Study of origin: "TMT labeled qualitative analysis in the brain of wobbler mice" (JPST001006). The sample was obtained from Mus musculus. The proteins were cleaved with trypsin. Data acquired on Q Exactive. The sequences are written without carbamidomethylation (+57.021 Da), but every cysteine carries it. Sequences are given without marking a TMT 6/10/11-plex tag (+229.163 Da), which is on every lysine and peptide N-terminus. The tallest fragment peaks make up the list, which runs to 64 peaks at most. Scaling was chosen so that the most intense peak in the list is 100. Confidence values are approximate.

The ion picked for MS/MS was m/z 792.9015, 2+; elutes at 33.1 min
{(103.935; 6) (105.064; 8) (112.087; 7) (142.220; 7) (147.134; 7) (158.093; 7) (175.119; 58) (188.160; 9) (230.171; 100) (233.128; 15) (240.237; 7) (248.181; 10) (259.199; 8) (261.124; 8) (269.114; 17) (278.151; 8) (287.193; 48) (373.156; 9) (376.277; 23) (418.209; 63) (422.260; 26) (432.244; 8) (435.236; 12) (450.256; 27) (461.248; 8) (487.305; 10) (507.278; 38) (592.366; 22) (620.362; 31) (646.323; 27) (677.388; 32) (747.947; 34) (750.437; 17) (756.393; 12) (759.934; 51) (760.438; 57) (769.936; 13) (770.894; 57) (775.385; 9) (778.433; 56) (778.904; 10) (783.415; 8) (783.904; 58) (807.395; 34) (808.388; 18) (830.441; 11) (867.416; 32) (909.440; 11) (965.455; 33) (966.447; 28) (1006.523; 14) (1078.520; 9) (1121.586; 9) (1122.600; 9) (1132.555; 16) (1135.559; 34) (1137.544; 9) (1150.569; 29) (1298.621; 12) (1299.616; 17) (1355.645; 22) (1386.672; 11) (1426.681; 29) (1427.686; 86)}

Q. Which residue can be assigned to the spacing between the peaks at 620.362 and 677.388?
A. Delta = 57.026; match: glycine (G) (residue mass 57.021).

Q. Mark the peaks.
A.
ion	m/z
y1	175.119
y3	435.236
y9	965.455
y11	1135.559
y12	1298.621
b1	287.193
b2	450.256
b3	507.278
b4	620.362
b5	677.388
b6	778.433
b8	1006.523
b10	1150.569
y1-NH3	158.093
y3-NH3	418.209
b2-H2O	432.244
a1	259.199
a2	422.260
a4	592.366
a6	750.437
precursor-H2O^2+	783.904
internal PY-CO	233.128
internal PY	261.124
internal PMGS	373.156
R-NH3 immonium	112.087
whole tag	230.171
y12 iso1	1299.616

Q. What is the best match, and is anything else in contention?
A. GYGIGTPMGSPYR
Assignment confidence: 0.99

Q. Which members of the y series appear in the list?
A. y1, y3, y9, y11 and y12.